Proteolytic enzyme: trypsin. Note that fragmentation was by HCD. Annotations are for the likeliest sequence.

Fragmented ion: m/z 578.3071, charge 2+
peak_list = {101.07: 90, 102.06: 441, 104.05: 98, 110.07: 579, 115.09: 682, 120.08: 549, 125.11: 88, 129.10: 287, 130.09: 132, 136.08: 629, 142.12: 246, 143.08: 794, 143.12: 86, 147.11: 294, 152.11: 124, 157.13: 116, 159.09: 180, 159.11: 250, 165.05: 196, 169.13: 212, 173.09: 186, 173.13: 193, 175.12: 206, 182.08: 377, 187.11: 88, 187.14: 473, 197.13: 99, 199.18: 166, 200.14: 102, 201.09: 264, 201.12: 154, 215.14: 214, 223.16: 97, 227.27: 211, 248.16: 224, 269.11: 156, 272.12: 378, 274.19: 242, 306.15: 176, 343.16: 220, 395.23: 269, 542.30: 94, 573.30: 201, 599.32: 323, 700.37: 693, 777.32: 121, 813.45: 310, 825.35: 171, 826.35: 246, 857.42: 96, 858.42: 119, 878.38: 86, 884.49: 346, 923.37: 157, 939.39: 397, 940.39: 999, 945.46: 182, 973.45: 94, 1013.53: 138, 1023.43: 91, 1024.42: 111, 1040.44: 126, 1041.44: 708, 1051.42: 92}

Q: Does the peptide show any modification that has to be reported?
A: Negative.

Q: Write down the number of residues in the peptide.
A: A total of 11 residues.

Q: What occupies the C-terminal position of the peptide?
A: K (lysine).

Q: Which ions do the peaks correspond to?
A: 147.11 y1, 248.16 y2, 395.23 y3, 542.30 y4, 599.32 y5, 700.37 y6, 813.45 y7, 884.49 y8, 1013.53 y9, 143.08 b2, 272.12 b3, 343.16 b4, 129.10 y1-H2O, 130.09 y1-NH3, 115.09 a2, 306.15 TGF internal, 102.06 Imm-E, 120.08 Imm-F

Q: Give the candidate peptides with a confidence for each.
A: {"AAEAITGFFTK": 0.99}